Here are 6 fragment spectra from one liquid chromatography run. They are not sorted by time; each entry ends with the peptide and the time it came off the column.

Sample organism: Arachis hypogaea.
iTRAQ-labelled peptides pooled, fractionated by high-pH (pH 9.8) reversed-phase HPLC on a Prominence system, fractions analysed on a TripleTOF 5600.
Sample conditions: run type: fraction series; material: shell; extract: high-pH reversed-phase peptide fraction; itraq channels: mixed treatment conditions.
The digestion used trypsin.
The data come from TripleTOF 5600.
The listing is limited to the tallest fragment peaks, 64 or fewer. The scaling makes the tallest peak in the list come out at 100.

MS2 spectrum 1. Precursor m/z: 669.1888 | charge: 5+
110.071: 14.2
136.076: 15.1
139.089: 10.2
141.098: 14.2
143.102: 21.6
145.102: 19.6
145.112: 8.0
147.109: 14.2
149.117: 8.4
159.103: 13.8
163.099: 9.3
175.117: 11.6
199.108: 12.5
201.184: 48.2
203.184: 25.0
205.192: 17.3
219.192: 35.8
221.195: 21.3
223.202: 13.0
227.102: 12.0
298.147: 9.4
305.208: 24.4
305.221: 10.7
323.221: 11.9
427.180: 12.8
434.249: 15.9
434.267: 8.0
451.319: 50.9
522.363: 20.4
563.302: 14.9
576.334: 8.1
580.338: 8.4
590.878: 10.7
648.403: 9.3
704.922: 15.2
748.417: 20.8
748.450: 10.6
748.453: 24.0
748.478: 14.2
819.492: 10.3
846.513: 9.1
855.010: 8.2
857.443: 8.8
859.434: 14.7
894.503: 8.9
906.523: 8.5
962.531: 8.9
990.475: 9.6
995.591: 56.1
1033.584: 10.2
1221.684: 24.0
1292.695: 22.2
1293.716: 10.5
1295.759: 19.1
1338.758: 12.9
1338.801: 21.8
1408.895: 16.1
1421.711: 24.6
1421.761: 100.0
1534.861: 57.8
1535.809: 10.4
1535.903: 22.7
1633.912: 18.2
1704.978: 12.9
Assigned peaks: y1 +K[+304.2054] 451.32; y2 +A 522.36; y4 +PE 748.45; y5^2+ +K[+304.2054] 590.88; y6 +D 1295.76; y6^2+ 648.40; y7^2+ +L 704.92; y9^2+ +TQ 819.49; y10^2+ +A 855.01; b1 +[+304.2054]-E 434.25; b2 +E 563.30; b3 +K[+304.2054] 995.59; b5 +PE 1221.68; b7 +AE 1421.76; b8 +L 1534.86; b9 +V 1633.91; b10 +A 1704.98; b11-H2O^2+ 894.50; internal PEAE 427.18
Call: [+304.2054]-EEK[+304.2054]PEAELVATQLDK[+304.2054]PEAK[+304.2054], 99%
Eluted at 18.0 min

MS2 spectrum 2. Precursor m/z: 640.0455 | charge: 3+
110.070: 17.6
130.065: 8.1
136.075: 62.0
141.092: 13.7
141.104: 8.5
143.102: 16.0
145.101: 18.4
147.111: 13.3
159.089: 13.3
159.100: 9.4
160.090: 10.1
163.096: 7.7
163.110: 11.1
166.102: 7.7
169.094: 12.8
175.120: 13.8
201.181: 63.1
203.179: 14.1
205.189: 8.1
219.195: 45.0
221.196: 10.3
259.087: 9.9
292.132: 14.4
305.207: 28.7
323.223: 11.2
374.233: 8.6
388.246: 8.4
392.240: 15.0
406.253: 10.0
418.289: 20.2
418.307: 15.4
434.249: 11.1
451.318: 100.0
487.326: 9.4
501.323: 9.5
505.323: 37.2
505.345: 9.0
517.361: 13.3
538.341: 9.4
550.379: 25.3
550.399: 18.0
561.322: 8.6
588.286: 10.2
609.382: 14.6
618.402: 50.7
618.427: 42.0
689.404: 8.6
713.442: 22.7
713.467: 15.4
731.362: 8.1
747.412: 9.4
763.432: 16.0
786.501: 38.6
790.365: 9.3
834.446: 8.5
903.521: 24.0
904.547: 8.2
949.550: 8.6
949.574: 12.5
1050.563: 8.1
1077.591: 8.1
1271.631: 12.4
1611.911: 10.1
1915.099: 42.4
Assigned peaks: y1 +K[+304.2054] 451.32; y2 +V 550.38; y3 +Y 713.44; b1 +[+304.2054]-S 392.24; b2 +L 505.32; b3 +L 618.40; b5 +PA 786.50; b6 +Y 949.57; b2-H2O 487.33; Imm-Y 136.08; whole tag 305.21
Call: [+304.2054]-SLLPAYQQYVK[+304.2054], 99%
Eluted at 26.8 min

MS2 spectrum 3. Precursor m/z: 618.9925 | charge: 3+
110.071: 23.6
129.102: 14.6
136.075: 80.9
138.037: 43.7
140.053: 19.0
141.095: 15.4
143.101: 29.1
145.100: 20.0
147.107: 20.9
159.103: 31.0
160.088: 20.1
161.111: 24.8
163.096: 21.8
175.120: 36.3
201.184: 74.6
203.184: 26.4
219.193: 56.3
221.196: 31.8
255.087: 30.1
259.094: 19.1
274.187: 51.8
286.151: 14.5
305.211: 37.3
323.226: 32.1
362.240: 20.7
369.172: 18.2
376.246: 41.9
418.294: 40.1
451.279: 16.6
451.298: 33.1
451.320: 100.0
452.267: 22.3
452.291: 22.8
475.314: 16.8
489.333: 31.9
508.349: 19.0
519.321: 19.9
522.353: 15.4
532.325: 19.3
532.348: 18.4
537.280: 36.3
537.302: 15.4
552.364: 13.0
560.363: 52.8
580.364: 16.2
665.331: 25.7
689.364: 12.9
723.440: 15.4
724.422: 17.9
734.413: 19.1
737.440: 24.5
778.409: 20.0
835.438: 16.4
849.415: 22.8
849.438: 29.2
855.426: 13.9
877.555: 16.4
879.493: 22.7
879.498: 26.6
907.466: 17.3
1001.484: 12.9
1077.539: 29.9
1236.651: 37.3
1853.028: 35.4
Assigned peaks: y1 +R 175.12; y3^2+ +AA 159.10; y5 +YG 537.28; y6 +Q 665.33; y7 +I 778.41; y8 +E 907.47; b1 +[+304.2054]-L 418.29; b2 +N 532.35; b4 +SD 734.41; b5 +D 849.42; b7 +VE 1077.54; Imm-Y 136.08; whole tag 305.21
Call: [+304.2054]-LNSDDVEIQYGAAR, 99%
Eluted at 17.9 min

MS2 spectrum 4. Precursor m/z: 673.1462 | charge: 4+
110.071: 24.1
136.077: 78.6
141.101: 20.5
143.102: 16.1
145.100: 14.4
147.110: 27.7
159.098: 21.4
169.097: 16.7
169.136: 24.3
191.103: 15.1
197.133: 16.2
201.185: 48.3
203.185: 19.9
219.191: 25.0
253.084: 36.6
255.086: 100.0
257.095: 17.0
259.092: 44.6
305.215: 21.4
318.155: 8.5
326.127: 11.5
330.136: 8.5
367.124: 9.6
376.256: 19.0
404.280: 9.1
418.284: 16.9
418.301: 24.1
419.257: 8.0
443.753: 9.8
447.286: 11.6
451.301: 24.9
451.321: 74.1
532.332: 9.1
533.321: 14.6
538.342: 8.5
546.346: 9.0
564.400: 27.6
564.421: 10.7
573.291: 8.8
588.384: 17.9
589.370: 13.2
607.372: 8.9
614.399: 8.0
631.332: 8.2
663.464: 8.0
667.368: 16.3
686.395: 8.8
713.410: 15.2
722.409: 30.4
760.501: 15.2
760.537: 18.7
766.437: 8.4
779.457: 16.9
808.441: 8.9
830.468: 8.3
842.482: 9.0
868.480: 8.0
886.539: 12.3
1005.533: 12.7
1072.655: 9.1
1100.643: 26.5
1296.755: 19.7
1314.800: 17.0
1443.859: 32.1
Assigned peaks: y1 +K[+304.2054] 451.32; y2 +L 564.40; y3 +V 663.46; y4 +P 760.54; b4 1100.64; b5^2+ +L 607.37; b6 +T 1314.80; b7^2+ +E 722.41; b6-H2O 1296.76; b7-H2O^2+ 713.41; a4 1072.66
Call: [+304.2054]-K[+304.2054]FSELTEIMEIPVLK[+304.2054], 90%
Eluted at 52.5 min

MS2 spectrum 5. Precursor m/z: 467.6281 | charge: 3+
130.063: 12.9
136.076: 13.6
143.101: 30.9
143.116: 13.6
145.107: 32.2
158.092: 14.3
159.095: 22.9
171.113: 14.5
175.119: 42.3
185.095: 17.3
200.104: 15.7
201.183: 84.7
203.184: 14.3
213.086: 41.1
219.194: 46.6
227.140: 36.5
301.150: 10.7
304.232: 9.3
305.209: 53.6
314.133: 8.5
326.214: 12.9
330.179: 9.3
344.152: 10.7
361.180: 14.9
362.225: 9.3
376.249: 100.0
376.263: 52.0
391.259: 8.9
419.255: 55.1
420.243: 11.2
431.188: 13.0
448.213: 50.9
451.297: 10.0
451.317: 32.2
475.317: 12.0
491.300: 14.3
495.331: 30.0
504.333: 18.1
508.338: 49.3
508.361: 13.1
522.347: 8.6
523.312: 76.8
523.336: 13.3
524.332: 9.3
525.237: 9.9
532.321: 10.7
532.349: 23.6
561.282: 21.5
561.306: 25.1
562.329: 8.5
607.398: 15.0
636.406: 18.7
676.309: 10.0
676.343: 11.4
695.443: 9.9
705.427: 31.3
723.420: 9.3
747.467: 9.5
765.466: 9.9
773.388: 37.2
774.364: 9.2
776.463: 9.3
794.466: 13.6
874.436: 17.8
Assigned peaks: y1 +K[+304.2054] 451.32; y2 +G 508.34; y3 +V 607.40; y5 +SA 765.47; b1 +[+304.2054]-A 376.25; b2 +F 523.31; b3 +L 636.41; b4 +S 723.42; b5 +A 794.47; y5-H2O 747.47; b4-H2O 705.43; b5-H2O 776.46; a2 495.33; whole tag 305.21
Call: [+304.2054]-AFLSAVGK[+304.2054], 99%
Eluted at 21.8 min

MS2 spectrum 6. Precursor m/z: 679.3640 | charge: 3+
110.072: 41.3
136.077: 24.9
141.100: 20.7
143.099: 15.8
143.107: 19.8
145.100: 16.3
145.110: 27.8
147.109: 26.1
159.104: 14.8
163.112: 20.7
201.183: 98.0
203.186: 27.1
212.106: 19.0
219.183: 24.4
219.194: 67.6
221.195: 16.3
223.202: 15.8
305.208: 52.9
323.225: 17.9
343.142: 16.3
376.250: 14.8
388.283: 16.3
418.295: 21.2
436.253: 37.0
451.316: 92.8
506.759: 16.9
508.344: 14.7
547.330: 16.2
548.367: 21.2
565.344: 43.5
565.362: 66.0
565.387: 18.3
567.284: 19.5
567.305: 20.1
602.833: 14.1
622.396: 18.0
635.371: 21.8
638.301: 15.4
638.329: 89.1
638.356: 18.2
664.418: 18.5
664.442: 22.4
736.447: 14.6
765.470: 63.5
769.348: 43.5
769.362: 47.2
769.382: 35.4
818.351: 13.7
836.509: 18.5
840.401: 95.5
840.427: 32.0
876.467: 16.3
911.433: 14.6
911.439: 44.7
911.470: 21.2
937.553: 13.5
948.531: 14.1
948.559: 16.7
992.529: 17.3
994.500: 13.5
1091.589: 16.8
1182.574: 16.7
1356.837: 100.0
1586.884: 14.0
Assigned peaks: y1 +K[+304.2054] 451.32; y2 +N 565.36; y3 +V 664.42; y4 +T 765.47; y5 +A 836.51; y6 +T 937.55; b1 +[+304.2054]-M 436.25; b2 +M 567.28; b3 +A 638.33; b4 +M 769.36; b5 +A 840.40; b6 +A 911.44; b9-H2O 1182.57; whole tag 305.21
Call: [+304.2054]-MMAMAATSTATVNK[+304.2054], 99%
Eluted at 21.6 min